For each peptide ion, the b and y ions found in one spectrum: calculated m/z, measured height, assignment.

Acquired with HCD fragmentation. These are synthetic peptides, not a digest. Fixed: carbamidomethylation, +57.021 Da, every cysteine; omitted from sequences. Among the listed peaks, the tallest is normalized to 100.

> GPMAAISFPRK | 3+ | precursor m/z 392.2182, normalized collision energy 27
147.1128 = 2.00 y1; 155.0815 = 32.01 b2; 200.6370 = 5.00 y3++; 274.1712 = 4.00 y4++; 286.1220 = 4.00 b3; 303.2139 = 2.00 y2; 317.6872 = 8.00 y5++; 357.1591 = 4.00 b4; 374.2292 = 18.99 y6++; 400.2667 = 58.98 y3
409.7478 = 21.00 y7++; 428.1962 = 8.00 b5; 445.2664 = 34.01 y8++; 510.7866 = 34.01 y9++; 541.2803 = 2.00 b6; 547.3351 = 23.00 y4; 559.3130 = 2.00 y10++; 628.3123 = 1.00 b7; 634.3671 = 100.00 y5; 747.4512 = 23.00 y6
818.4883 = 21.00 y7; 889.5254 = 10.00 y8

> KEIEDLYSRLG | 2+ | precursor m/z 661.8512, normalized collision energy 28
189.1234 = 3.00 y2; 258.1448 = 18.01 b2; 345.2245 = 6.00 y3; 371.2289 = 30.00 b3; 432.2565 = 23.00 y4; 500.2715 = 14.00 b4; 533.2824 = 2.00 y9++; 567.7931 = 25.00 b9++; 595.3198 = 48.00 y5; 615.2985 = 25.00 b5
624.3351 = 18.01 b10++; 708.4039 = 56.98 y6; 728.3825 = 10.00 b6; 823.4308 = 56.01 y7; 891.4458 = 6.00 b7; 952.4734 = 79.00 y8; 978.4778 = 2.00 b8; 1065.5575 = 100.00 y9; 1194.6001 = 60.99 y10

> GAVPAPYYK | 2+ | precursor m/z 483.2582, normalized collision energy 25
129.0659 = 3.00 b2; 228.1343 = 17.00 b3; 369.6947 = 75.00 y6++; 419.2289 = 9.00 y7++; 570.2922 = 18.99 y4; 641.3293 = 4.00 y5; 738.3821 = 100.00 y6; 837.4505 = 2.00 y7

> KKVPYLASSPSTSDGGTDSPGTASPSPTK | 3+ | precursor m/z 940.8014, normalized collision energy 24
345.2133 = 18.18 y3; 356.2656 = 18.18 b3; 471.7482 = 18.18 y10++; 529.2980 = 27.27 y5; 616.3301 = 27.27 y6; 673.8694 = 9.09 b13++; 687.3672 = 9.09 y7; 729.4658 = 9.09 b6; 731.3828 = 45.46 b14++; 759.8936 = 18.18 b15++
788.4149 = 27.27 y8; 800.5029 = 9.09 b7; 838.9282 = 36.35 b17++; 845.4363 = 9.09 y9; 896.4416 = 54.54 b18++; 923.9187 = 45.46 y20++; 939.9576 = 81.84 b19++; 942.4891 = 100.00 y10; 967.4347 = 9.09 y21++; 974.5670 = 18.18 b9
1029.5211 = 45.46 y11; 1103.0371 = 9.09 b23++; 1144.5481 = 36.35 y12; 1146.5531 = 18.18 b24++; 1233.0693 = 9.09 y26++; 1245.5957 = 18.18 y13; 1302.6172 = 9.09 y14; 1359.6387 = 27.27 y15

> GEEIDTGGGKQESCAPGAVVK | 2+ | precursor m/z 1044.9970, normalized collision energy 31
147.1128 = 24.00 y1; 187.0713 = 43.99 b2; 246.1812 = 41.99 y2; 316.1139 = 62.99 b3; 345.2496 = 25.00 y3; 416.2867 = 8.00 y4; 429.1980 = 9.00 b4; 473.3082 = 8.00 y5; 544.2249 = 5.00 b5; 570.3610 = 100.00 y6
601.2702 = 2.00 b12++; 641.3981 = 20.00 y7; 645.2726 = 9.00 b6; 665.8428 = 2.00 y13++; 694.3536 = 3.00 y14++; 702.2941 = 5.00 b7; 722.8643 = 11.00 y15++; 759.3156 = 4.00 b8; 760.3201 = 4.00 b15++; 773.3881 = 42.99 y16++
801.4287 = 8.00 y8; 816.3370 = 5.00 b9; 830.9016 = 16.00 y17++; 837.3572 = 5.00 b17++; 872.8758 = 7.00 b18++; 887.4436 = 15.00 y18++; 888.4608 = 30.00 y9; 922.4100 = 5.00 b19++; 944.4319 = 6.00 b10; 951.9649 = 11.00 y19++
1016.4862 = 3.00 y20++; 1017.5034 = 21.00 y10; 1072.4906 = 12.00 b11; 1145.5619 = 18.01 y11; 1201.5331 = 15.00 b12; 1273.6569 = 8.00 y12; 1288.5652 = 6.00 b13; 1330.6783 = 10.00 y13; 1387.6998 = 14.00 y14; 1444.7213 = 22.00 y15
1448.5958 = 5.00 b14; 1519.6329 = 28.00 b15; 1545.7689 = 12.00 y16; 1660.7959 = 13.00 y17; 1744.7443 = 4.00 b18; 1843.8126 = 4.00 b19

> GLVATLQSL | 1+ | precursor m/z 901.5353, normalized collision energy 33
132.1019 = 15.00 y1; 171.1128 = 37.99 b2; 219.1339 = 6.00 y2; 270.1812 = 100.00 b3; 341.2183 = 37.01 b4; 347.1925 = 22.00 y3; 442.2660 = 60.99 b5; 460.2766 = 5.00 y4; 555.3501 = 15.00 b6; 561.3243 = 3.00 y5
683.4086 = 4.00 b7; 770.4407 = 2.00 b8

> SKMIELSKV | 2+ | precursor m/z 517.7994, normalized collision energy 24
118.0863 = 7.00 y1; 216.1343 = 64.01 b2; 246.1812 = 8.00 y2; 333.2133 = 11.00 y3; 347.1747 = 16.00 b3; 446.2973 = 12.00 y4; 459.2599 = 13.00 b8++; 460.2588 = 15.00 b4; 474.2834 = 10.00 y8++; 575.3399 = 22.00 y5
589.3014 = 11.00 b5; 688.4240 = 33.01 y6; 702.3855 = 18.99 b6; 789.4175 = 21.00 b7; 819.4645 = 100.00 y7; 917.5125 = 9.00 b8

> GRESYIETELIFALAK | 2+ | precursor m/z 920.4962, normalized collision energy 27
218.1499 = 100.00 y2; 331.2340 = 50.00 y3; 549.3395 = 50.00 y5; 589.7880 = 100.00 b10++; 646.3301 = 100.00 b11++; 719.8643 = 50.00 b12++; 755.3828 = 100.00 b13++; 1291.6528 = 50.00 b11; 1509.7584 = 50.00 b13; 1622.8424 = 50.00 b14

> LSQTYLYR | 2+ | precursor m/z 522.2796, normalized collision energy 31
175.1190 = 14.00 y1; 201.1234 = 18.99 b2; 307.6685 = 5.00 y4++; 329.1819 = 2.00 b3; 338.1823 = 29.00 y2; 422.2216 = 5.00 y6++; 430.2296 = 3.00 b4; 451.2664 = 28.00 y3; 593.2930 = 1.00 b5; 614.3297 = 48.00 y4
715.3774 = 100.00 y5; 843.4359 = 64.99 y6; 930.4680 = 75.00 y7

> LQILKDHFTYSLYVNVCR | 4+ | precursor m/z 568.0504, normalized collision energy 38
175.1190 = 21.59 y1; 242.1499 = 80.66 b2; 335.1496 = 20.46 y2; 355.2340 = 18.18 b3; 434.2180 = 28.42 y3; 548.2609 = 100.00 y4; 548.8111 = 5.68 b9++; 647.3293 = 45.46 y5; 673.8588 = 6.82 b11++; 711.4399 = 1.14 b6
810.3927 = 12.50 y6; 848.4988 = 1.14 b7; 995.5673 = 3.41 b8

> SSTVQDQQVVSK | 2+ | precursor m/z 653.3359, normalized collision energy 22
147.1128 = 10.00 y1; 175.0713 = 5.00 b2; 234.1448 = 62.99 y2; 276.1190 = 18.99 b3; 333.2133 = 38.99 y3; 375.1874 = 31.01 b4; 432.2816 = 14.00 y4; 466.2458 = 15.00 y8++; 503.2460 = 13.00 b5; 515.7800 = 20.00 y9++
560.3402 = 10.00 y5; 566.3038 = 43.99 y10++; 609.8199 = 4.00 y11++; 618.2729 = 7.00 b6; 688.3988 = 14.00 y6; 746.3315 = 3.00 b7; 803.4258 = 50.00 y7; 874.3901 = 6.00 b8; 931.4843 = 100.00 y8; 973.4585 = 17.00 b9
1030.5527 = 18.99 y9; 1072.5270 = 20.00 b10; 1131.6005 = 7.00 y10; 1159.5590 = 4.00 b11

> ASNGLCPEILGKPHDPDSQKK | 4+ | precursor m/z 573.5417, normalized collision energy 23
147.1128 = 4.65 y1; 159.0764 = 37.21 b2; 273.1194 = 4.65 b3; 330.1408 = 6.98 b4; 351.6927 = 25.59 y6++; 409.2061 = 2.33 y7++; 443.2249 = 9.30 b5; 450.5772 = 4.65 y12+++; 488.2719 = 6.98 y13+++; 490.2984 = 4.65 y4
526.2620 = 9.30 y9++; 530.5962 = 4.65 b15+++; 563.6370 = 60.45 y15+++; 590.3094 = 2.33 y10++; 603.2555 = 6.98 b6; 616.9806 = 100.00 y16+++; 618.8202 = 37.21 y11++; 654.6753 = 20.94 y17+++; 673.6824 = 74.41 y18+++; 675.3622 = 37.21 y12++
702.3781 = 18.60 y6; 711.6968 = 97.66 y19+++; 731.9042 = 25.59 y13++; 740.7075 = 18.60 y20+++; 795.3907 = 6.98 b15++; 817.4050 = 2.33 y7; 829.3509 = 6.98 b8; 844.9520 = 51.17 y15++; 924.9673 = 13.95 y16++; 942.4349 = 2.33 b9

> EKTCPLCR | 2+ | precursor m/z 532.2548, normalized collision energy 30
175.1190 = 17.00 y1; 258.1448 = 9.00 b2; 335.1496 = 7.00 y2; 359.1925 = 8.00 b3; 448.2337 = 3.00 y3; 467.7335 = 17.00 y7++; 519.2231 = 3.00 b4; 545.2864 = 72.02 y4; 705.3171 = 45.00 y5; 806.3647 = 100.00 y6
889.3906 = 2.00 b7

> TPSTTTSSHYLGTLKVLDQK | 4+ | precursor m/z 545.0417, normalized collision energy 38
147.1128 = 67.29 y1; 199.1077 = 76.37 b2; 275.1714 = 100.00 y2; 286.1397 = 25.46 b3; 387.1874 = 7.28 b4; 390.1983 = 50.93 y3; 450.7065 = 14.55 b9++; 503.2824 = 76.37 y4; 530.2946 = 7.28 y14+++; 532.2382 = 7.28 b10++
557.8452 = 5.45 y10++; 602.3508 = 89.11 y5; 617.2910 = 7.28 b12++; 639.3768 = 5.45 y11++; 660.3530 = 3.64 y18+++; 707.9062 = 18.18 y12++; 730.4457 = 34.55 y6; 751.4223 = 7.28 y13++; 794.9383 = 16.37 y14++; 845.4622 = 18.18 y15++
895.9860 = 16.37 y16++; 1001.5990 = 34.55 y9; 1114.6830 = 21.81 y10; 1277.7463 = 14.55 y11